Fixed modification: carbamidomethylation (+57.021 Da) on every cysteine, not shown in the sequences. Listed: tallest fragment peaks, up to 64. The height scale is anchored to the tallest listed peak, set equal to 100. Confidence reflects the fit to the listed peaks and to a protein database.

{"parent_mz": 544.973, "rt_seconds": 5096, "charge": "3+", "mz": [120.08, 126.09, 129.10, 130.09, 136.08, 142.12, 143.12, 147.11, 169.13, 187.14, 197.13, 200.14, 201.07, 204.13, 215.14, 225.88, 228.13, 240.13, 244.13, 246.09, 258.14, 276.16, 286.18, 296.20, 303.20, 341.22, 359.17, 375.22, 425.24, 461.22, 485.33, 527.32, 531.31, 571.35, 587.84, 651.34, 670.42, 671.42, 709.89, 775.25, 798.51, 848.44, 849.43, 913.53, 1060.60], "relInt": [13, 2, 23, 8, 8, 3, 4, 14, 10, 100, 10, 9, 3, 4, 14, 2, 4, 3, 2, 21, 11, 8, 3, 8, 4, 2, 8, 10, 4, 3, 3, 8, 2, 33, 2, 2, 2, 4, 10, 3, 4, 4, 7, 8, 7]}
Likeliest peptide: TLMNLFDKVPVVEK
How sure: 0.99
Molecular formula: C75H125N17O21S
Theoretical neutral mass: 1631.8957 Da
Matched intensity: 78%
Bond coverage: 8 of 13
Protein match: Uncharacterized protein (LOC101264478, A0A3Q7F9J2)
Taxon: Solanum lycopersicum
Measured neutral mass: 1631.897 Da
Order not shown by the fragments: T1-L2, M3-F6, P10-V11
Ions assigned: 120.08 [imm(F)]; 129.10 [y1-H2O]; 130.09 [y1-NH3]; 147.11 [y1]; 187.14 [a2]; 197.13 [b2-H2O]; 200.14 [int. NL-CO]; 215.14 [b2]; 228.13 [int. NL]; 244.13 [int. DK]; 246.09 [int. MN]; 258.14 [y2-H2O]; 276.16 [y2]; 286.18 [y5(2+)]; 296.20 [int. VPV]; 359.17 [int. LMN]; 375.22 [y3]; 425.24 [int. PVVE]; 571.35 [y5]; 670.42 [y6]; 709.89 [y12(2+)]; 798.51 [y7]; 913.53 [y8]

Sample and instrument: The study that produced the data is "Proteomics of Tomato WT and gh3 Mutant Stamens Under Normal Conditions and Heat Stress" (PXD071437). Source organism: Solanum lycopersicum. Sample details: strain: Micro-Tom; material: stamens from 10 mm floral buds. Protease: trypsin. MS used: Q Exactive.